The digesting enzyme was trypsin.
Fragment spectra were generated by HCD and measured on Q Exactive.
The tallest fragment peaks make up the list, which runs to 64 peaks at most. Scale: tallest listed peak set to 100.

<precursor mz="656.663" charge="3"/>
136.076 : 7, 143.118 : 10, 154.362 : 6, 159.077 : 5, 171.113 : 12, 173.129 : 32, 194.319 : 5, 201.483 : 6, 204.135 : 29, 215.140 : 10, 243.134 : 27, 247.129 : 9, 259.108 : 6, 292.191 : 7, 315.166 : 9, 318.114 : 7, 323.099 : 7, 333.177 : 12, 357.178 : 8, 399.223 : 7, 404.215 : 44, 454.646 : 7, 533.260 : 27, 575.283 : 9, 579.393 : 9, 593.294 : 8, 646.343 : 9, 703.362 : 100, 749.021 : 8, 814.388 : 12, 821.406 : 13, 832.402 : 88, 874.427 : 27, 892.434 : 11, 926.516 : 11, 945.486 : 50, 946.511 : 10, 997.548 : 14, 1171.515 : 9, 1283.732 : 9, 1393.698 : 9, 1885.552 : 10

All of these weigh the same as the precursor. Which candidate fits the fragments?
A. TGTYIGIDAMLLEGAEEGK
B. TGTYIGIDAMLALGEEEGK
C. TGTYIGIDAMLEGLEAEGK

C fits best. Count the b and y ions that match: 9 for A, 8 for B and 12 for C.

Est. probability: 99%
Ion assignments:
y2: 204.135
y3: 333.177
y4: 404.215
y5: 533.260
y6: 646.343
y7: 703.362
y8: 832.402
y9: 945.486
b2: 159.077
b6: 593.294
b8: 821.406
b9: 892.434
y3-H2O: 315.166
y8-H2O: 814.388
b6-H2O: 575.283
b9-H2O: 874.427
int. IG-CO: 143.118
int. IG: 171.113
int. LE-CO: 215.140
int. LE: 243.134
int. DAM: 318.114
int. GIDA: 357.178
int. IGID: 399.223
imm(Y): 136.076